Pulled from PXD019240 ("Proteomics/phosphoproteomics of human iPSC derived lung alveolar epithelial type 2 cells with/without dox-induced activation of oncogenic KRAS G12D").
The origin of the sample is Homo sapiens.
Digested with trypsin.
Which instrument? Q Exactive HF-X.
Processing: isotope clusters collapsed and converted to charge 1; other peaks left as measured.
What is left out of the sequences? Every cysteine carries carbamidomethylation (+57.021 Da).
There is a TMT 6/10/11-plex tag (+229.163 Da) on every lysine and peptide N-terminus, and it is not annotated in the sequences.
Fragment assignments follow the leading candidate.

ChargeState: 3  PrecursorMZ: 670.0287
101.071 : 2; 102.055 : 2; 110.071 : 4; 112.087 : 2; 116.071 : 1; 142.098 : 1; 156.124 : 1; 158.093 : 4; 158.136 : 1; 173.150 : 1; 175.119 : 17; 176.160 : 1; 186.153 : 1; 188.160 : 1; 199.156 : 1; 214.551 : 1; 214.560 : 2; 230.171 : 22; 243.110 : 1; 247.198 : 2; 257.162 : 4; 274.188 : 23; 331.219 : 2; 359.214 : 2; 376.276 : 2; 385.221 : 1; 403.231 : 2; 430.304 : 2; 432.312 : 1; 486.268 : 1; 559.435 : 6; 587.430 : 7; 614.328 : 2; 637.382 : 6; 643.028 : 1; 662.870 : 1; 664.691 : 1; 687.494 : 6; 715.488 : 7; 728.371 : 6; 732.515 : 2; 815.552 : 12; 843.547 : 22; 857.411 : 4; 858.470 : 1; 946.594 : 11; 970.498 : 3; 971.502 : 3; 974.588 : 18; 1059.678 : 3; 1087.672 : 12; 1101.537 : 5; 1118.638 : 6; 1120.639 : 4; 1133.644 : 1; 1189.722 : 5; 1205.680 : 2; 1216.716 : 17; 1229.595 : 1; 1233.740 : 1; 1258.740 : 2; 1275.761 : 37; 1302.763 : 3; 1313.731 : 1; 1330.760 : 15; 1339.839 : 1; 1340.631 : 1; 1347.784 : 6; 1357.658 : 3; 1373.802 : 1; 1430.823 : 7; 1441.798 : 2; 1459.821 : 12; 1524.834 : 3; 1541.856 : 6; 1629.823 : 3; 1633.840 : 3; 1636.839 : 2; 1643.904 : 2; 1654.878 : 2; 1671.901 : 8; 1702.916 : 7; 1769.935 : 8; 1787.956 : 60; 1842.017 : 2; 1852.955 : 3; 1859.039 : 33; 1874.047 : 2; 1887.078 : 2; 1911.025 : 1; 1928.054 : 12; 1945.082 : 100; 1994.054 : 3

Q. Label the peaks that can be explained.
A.
mz,ion
274.188,y2
230.171,tag ion
843.547,b3
974.588,b4
1216.716,b6
175.119,y1
1330.760,b7
1087.672,b5
815.552,a3
946.594,a4
715.488,b2
587.430,b1
687.494,a2
728.371,y6-CH4SO
1541.856,b9-CH4SO
559.435,a1
1101.537,y9-CH4SO
857.411,y7-CH4SO
257.162,y2-NH3
158.093,y1-NH3
1059.678,a5
1302.763,a7
970.498,y8-CH4SO
1357.658,y11-CH4SO
102.055,Imm-E
403.231,y3
101.071,Imm-Q
112.087,Imm-R-NH3
614.328,y5-CH4SO
1441.798,b8-NH3
1229.595,y10-CH4SO
486.268,y4-CH4SO
1313.731,b7-NH3
385.221,y3-H2O

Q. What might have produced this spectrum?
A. KQQMLENQM(+15.99)EVR - almost certain

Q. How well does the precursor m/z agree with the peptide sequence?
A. The mass error is -0.2 ppm, as the calculated m/z is 670.0288.